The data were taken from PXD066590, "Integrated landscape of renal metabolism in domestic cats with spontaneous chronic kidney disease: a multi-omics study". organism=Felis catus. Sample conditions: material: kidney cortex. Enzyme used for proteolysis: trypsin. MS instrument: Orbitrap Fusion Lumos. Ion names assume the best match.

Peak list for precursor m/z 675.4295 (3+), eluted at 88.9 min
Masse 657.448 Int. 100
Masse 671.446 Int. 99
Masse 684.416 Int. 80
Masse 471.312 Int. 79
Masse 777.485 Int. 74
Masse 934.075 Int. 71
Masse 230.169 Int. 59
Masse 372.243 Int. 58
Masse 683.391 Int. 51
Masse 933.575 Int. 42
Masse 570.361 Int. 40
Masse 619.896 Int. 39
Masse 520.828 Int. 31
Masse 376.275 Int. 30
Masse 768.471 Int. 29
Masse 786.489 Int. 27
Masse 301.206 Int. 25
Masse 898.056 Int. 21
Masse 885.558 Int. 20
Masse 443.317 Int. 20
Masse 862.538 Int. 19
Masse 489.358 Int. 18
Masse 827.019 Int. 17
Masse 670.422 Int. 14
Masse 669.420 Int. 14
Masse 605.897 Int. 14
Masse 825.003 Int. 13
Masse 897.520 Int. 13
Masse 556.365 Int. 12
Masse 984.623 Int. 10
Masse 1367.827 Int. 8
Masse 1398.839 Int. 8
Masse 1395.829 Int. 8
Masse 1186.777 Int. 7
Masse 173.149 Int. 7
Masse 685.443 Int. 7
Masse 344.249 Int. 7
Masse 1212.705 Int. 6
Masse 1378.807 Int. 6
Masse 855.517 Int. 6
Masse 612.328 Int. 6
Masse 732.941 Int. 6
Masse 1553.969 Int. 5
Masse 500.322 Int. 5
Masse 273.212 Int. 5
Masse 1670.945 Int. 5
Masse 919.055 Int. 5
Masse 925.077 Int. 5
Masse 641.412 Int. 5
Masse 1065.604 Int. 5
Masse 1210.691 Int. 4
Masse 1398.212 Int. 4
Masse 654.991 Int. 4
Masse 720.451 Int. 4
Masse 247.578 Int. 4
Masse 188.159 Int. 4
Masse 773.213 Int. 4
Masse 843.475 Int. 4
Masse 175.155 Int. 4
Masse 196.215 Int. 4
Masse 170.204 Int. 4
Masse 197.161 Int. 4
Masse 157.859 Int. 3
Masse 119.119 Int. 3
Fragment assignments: 376.28 [y1 +K(+229.16)], 489.36 [y2 +L], 657.45 [y4 +PA], 786.49 [y5 +E], 885.56 [y6 +V], 984.62 [y7 +V], 671.45 [y8²⁺ +K(+229.16)], 1553.97 [y10 +PD], 777.49 [y10²⁺], 827.02 [y11²⁺ +V], 862.54 [y12²⁺ +A], 301.21 [b1 +(+229.16)-A], 372.24 [b2 +A], 471.31 [b3 +V], 683.39 [b5 +PD], 520.83 [b6²⁺ +K(+229.16)], 570.36 [b7²⁺ +V], 619.90 [b8²⁺ +V], 1367.83 [b9 +E], 684.42 [b9²⁺], 732.94 [b10²⁺ +P], 825.00 [b12²⁺ +AL], 720.45 [y9-NH3²⁺], 273.21 [a1], 344.25 [a2], 443.32 [a3], 669.42 [prec-H2O³⁺], 685.44 [internal-K(+229.16)VVE], 897.52 [internal-PDK(+229.16)VVE], 230.17 [whole tag]
Best match: (+229.16)-AAVPDK(+229.16)VVEPALK(+229.16) [near certain, 99%]
Mods: a TMT 6/10/11-plex tag on the N-terminus, a TMT 6/10/11-plex tag on K6 and a TMT 6/10/11-plex tag on K13 | Mass error: +0.8 ppm | Bond coverage: 11 of 12 | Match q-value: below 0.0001 | Protein match: Villin-1 (VIL1, A0ABI7YPH3)